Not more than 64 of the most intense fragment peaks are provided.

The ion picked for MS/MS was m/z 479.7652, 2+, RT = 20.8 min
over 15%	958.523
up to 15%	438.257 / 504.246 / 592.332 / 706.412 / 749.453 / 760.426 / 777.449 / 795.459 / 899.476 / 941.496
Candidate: RRAAPGPAY
Match probability: 90%
Error: +1.5 ppm
Explained intensity: 91%
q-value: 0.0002
From protein: Innate immunity activator protein (INAVA, Q3KP66)
Species: Homo sapiens
Stretches of unproven order: R1-A4, P5-P7
Ions assigned:
504.25	y5
706.41	b7
777.45	b8
438.26	b4-NH3
592.33	b6-NH3
760.43	b8-NH3
749.45	a8
958.52	prec

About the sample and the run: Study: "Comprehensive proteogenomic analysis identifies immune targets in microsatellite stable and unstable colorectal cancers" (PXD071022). Biological source: Homo sapiens. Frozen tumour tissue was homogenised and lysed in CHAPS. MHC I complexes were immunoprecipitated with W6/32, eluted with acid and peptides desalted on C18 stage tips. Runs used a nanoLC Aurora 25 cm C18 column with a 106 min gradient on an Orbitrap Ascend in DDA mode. Experimental condition: material: primary tumor tissue (colon); clinical group: colorectal adenocarcinoma; extract: HLA class I peptides (W6/32 immunoprecipitation). The analysis was done without digesting the sample with a protease. The spectra were recorded on Orbitrap Ascend.